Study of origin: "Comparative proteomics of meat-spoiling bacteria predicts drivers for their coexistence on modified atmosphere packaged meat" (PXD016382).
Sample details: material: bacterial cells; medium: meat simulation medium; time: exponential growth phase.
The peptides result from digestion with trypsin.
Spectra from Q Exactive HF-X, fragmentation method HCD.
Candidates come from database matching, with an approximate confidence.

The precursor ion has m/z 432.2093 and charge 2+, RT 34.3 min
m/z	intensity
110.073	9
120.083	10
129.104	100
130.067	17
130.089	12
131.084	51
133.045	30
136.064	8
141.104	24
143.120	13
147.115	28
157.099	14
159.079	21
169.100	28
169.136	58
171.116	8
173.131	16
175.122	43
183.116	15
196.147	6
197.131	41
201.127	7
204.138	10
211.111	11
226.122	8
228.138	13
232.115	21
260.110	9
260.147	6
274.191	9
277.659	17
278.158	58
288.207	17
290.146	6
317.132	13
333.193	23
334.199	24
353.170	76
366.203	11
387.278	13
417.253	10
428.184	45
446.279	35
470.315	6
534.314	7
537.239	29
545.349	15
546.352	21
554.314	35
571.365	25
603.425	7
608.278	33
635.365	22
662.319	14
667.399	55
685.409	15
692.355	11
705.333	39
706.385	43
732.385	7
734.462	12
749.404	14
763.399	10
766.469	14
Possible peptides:
* SAPASGDMK	99%
Precursor mass error: +21.5 ppm; Cleavages seen: 5 of 8; Cleavage: one end was not made by the enzyme; Order taken from the database: S1-A2, S5-D7
Annotation:
* 129.104 = y1-H2O
* 130.089 = y1-NH3
* 131.084 = a2
* 147.115 = y1
* 159.079 = b2
* 228.138 = a3
* 260.147 = y2-H2O
* 278.158 = y2
* 353.170 = y7^2+
* 428.184 = internal-PASGD
* 537.239 = y5
* 608.278 = y6
* 705.333 = y7